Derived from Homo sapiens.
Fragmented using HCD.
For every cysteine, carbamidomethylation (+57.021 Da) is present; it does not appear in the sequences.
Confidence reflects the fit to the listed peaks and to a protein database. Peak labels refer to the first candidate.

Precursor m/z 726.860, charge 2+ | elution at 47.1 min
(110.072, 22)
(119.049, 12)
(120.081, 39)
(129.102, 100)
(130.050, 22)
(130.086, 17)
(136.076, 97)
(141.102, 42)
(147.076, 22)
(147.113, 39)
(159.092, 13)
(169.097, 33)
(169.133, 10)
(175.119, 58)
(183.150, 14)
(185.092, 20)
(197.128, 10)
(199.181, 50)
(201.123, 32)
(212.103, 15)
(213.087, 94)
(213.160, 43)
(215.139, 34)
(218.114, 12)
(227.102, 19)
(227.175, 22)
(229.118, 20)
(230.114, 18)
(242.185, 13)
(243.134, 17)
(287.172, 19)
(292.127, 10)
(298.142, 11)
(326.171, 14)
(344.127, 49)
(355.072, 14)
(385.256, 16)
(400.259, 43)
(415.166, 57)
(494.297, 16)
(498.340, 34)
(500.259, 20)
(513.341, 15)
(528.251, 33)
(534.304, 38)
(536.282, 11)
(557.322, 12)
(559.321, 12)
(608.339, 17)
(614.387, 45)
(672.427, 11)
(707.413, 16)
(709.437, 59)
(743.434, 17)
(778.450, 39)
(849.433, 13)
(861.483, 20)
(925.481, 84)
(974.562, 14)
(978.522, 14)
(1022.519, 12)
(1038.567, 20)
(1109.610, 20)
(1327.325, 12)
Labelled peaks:
y1 147.113
y4 494.297
y5 608.339
y6 707.413
y7 778.450
y8 925.481
y9 1038.567
y10 1109.610
b2 213.087
b3 344.127
b4 415.166
b5 528.251
y1-H2O 129.102
y1-NH3 130.086
y8-CH4SO 861.483
y9-CH4SO 974.562
a2 185.092
Imm-F 120.081
Sequence: PDMAIM(+15.99)AVNTFVK, probability 90%
Modifications: oxidation on M6
Molecular formula: C64H105N15O19S2
Calculated monoisotopic mass: 1451.7153 Da
Intensity explained: 39%
Backbone bonds with an ion: 9 of 12
Protein: AP-1 complex subunit beta-1 (AP1B1, Q10567)
Protein positions: 81-93
Species: Homo sapiens
Order not shown by the fragments: P1-D2, T10-V12